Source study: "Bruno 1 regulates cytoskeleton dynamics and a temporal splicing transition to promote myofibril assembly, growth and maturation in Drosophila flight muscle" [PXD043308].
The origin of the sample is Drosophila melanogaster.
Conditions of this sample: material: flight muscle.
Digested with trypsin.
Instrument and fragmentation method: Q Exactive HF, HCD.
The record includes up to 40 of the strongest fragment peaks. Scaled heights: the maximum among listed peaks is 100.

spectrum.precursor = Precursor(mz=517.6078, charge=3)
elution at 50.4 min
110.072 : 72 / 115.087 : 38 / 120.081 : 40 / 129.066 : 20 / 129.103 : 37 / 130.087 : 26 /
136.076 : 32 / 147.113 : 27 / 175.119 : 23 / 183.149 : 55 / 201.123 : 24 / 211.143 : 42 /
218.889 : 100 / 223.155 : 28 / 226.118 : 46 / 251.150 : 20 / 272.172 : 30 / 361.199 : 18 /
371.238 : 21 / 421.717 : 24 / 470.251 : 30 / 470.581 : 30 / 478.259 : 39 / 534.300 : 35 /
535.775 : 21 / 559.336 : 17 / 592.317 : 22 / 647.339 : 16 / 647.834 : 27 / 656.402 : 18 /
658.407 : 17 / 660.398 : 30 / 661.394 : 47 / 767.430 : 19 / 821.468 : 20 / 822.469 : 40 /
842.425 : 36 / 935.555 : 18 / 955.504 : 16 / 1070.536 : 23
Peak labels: 110.072 H immonium, 478.259 y9^2, 115.087 a2, 842.425 y8, 534.300 y4, 136.076 Y immonium, 272.172 y2, 470.581 y13^3 M+1, 470.251 y13^3, 647.834 y12-NH3^2, 421.717 y8^2, 1070.536 y10, 175.119 y1, 592.317 y11^2, 371.238 y3, 535.775 y10^2, 647.339 y12-H2O^2, 955.504 y9
Peptide call: AAPQLDLGGGHYVPR (very high, 99%)
Modifications: none
Precursor mass error: +0.9 ppm
Matched intensity: 43%
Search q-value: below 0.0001
Stretches of unproven order: P3-Q4, G8-H11